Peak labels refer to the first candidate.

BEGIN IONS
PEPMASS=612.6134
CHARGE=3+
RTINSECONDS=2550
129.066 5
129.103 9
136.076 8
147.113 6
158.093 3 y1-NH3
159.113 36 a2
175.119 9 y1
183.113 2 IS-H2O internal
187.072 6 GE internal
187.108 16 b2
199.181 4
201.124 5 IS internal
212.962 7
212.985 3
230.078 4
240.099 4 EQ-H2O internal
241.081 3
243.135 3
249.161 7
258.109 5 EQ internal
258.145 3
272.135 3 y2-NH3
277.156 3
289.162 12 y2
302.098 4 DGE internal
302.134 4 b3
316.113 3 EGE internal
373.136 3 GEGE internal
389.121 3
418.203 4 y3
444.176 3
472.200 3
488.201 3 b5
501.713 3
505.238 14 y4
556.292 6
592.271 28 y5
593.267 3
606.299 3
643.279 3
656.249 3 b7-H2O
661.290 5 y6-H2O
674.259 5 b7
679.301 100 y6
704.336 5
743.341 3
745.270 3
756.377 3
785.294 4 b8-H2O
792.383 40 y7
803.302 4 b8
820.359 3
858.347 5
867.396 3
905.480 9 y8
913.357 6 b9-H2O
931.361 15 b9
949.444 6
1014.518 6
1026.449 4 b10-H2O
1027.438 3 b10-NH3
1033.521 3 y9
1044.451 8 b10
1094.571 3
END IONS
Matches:
1. SVDGEGEEQLISSSENR: very high, 99%
Elemental formula: C72H118N22O34
Calculated monoisotopic mass: 1834.8181 Da
Error: +0.2 ppm
Intensity explained: 74%
Cleavages seen: 13 of 16
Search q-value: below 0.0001
Protein: non-specific serine/threonine protein kinase (SLK, G3X696)
Position in protein: 616-632
Species: Bos taurus
Neutral mass: 1834.818 Da

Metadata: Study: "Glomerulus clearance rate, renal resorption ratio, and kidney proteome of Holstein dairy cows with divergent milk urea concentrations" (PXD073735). Source species: Bos taurus. Sample conditions: strain: German Holstein; material: kidney cortex and medulla; medium: total mixed ration, 15% crude protein. Digest: trypsin. What were the spectra measured on? Q Exactive HF.